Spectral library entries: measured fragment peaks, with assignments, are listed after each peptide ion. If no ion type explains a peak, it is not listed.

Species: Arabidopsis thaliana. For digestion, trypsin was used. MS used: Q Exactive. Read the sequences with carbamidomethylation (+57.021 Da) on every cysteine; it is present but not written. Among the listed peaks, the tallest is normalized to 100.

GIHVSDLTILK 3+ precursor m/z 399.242
129.1030	48	y1-H2O
130.0870	30	y1-NH3
143.1190	21	a2
147.1140	67	y1
187.1450	100	y3++
260.1980	61	y2
290.1630	10	b3-H2O
308.1730	43	b3
373.2830	17	y3
379.2480	5	a4
407.2410	16	b4
439.1950	19	int HVSD
474.3320	40	y4
504.2990	9	y9-H2O++
609.3060	47	b6
722.3870	6	b7
P(correct): 0.99

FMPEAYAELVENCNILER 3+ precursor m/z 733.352
120.0820	97	imm(F)
136.0770	48	imm(Y)
175.1200	45	y1
199.1090	7	int PE-CO
201.0890	13	int EA
215.1400	8	int EL-CO
227.1040	33	int PE
235.1090	14	int AY
243.1350	7	int EL
251.1230	69	a2
275.0850	13	int NC
279.1170	13	b2
298.1420	58	int PEA
304.1650	33	y2
417.2500	42	y3
461.2090	26	int PEAY
530.3300	18	y4
532.2450	21	int PEAYA
644.3790	38	y5
661.2870	55	int PEAYAE
804.4060	36	y6
901.4290	13	y7-NH3
918.4520	89	y7
939.3950	19	b8
1029.4821	17	y8-H2O
1030.4700	32	y8-NH3
1047.4969	100	y8
1146.5680	34	y9
1259.6360	18	y10
P(correct): 0.99

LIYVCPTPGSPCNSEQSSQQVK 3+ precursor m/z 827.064
129.1030	64	y1-H2O
130.0870	49	y1-NH3
133.0440	24	imm(C(cam))
136.0770	61	imm(Y)
147.1130	69	y1
199.1080	18	int PT
199.1820	82	a2
227.1770	100	b2
230.0970	11	int CP-CO
235.1460	28	int YV-CO
242.1150	24	int PGS
246.1830	22	y2
258.0910	46	int CP
260.1070	19	int VC
263.1410	11	int YV
359.1410	42	int CPT
372.1350	11	int PCN
374.2420	20	y3
390.2400	71	b3
423.1720	45	int YVC
489.3090	25	b4
502.2420	17	y9-NH3++
536.2600	11	int IYVC
589.3370	34	y5
649.3370	23	b5
676.3670	63	y6
687.8110	36	y12-NH3++
696.3160	67	y12++
787.4060	34	y7-NH3
804.4260	57	y7
807.8620	10	y15-H2O++
808.3650	24	y15-NH3++
816.8720	75	y15++
847.4360	20	b7
916.4460	19	y8-NH3
933.4660	38	y8
1020.5080	35	y9
1088.5510	19	b10
1134.5330	56	y10
1294.5870	20	y11
1391.6300	38	y12
P(correct): 0.99